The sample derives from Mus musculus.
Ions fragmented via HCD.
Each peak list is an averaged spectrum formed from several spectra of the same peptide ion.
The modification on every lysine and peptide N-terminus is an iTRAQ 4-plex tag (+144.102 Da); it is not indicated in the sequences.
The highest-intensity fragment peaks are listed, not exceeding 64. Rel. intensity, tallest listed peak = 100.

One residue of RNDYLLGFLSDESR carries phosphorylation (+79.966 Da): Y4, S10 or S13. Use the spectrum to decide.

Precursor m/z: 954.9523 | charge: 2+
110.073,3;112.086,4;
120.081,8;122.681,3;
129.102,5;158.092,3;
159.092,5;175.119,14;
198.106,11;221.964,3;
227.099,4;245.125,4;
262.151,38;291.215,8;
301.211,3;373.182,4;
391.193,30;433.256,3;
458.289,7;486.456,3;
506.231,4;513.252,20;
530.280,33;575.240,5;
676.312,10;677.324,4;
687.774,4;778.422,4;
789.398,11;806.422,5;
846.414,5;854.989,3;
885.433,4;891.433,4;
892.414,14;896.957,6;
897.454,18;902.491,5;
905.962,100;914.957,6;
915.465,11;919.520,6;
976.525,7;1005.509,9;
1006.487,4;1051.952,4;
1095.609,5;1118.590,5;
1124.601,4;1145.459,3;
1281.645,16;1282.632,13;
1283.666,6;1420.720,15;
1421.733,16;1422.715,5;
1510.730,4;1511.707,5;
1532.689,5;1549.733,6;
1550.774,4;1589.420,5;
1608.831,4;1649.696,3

The evidence from y2+ at 262.151, y3+ at 391.193 and y4+ at 506.231 fits S10 and not S13. The site that agrees with b5+ at 806.422, b6+ at 919.520 and b7+ at 976.525 is S10 and not Y4. Site = S10; peptide = RNDYLLGFLS(ph)DESR.

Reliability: 0.99
Annotation: 175.119 is y1+, 262.151 is y2+, 391.193 is y3+, 506.231 is y4+, 301.211 is b1+, 530.280 is b3+, 806.422 is b5+, 919.520 is b6+, 976.525 is b7+, 158.092 is y1-NH3+, 245.125 is y2-NH3+, 373.182 is y3-H2O+, 575.240 is y5-H3PO4+, 892.414 is y8-H3PO4+, 1005.509 is y9-H3PO4+, 1118.590 is y10-H3PO4+, 1281.645 is y11-H3PO4+, 1510.730 is y13-H3PO4+, 513.252 is b3-NH3+, 676.312 is b4-NH3+, 789.398 is b5-NH3+, 902.491 is b6-NH3+, 1420.720 is b11-H3PO4+, 1549.733 is b12-H3PO4+, 778.422 is a5+, 905.962 is parent-H3PO4++, 112.086 is imm. R-NH3, 120.081 is imm. F, 677.324 is b4-NH3+ isotope, 1282.632 is y11-H3PO4+ isotope, 1421.733 is b11-H3PO4+ isotope, 1422.715 is b11-H3PO4+ 2nd isotope